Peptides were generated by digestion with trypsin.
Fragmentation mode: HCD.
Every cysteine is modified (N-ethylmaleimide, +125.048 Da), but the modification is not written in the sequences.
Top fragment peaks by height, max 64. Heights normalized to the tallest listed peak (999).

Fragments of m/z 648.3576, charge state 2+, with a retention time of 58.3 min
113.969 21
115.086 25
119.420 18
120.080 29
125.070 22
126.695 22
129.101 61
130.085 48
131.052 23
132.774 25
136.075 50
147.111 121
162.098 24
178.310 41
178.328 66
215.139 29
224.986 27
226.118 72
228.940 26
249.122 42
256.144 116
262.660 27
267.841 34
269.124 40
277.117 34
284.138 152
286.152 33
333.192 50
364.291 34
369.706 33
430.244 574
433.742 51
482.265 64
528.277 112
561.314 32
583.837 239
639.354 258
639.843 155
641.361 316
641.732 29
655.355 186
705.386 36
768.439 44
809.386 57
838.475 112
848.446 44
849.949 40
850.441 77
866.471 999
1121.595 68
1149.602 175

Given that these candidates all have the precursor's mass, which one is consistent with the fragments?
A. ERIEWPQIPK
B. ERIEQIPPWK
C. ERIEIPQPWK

Result: C, ERIEIPQPWK.

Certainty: firm
Interpreted peaks: y1-H2O = 129.101, y1-NH3 = 130.085, y1 = 147.111, int(PQ) = 226.118, int(PW-CO) = 256.144, b2-NH3 = 269.124, int(PW) = 284.138, b2 = 286.152, y2 = 333.192, b6^2 = 369.706, y3 = 430.244, b7^2 = 433.742, b8^2 = 482.265, b4 = 528.277, y9^2 = 583.837, p-H2O^2 = 639.354, p-NH3^2 = 639.843, b5 = 641.361, y5 = 655.355, y6 = 768.439, a7 = 838.475, b7 = 866.471, b9 = 1149.602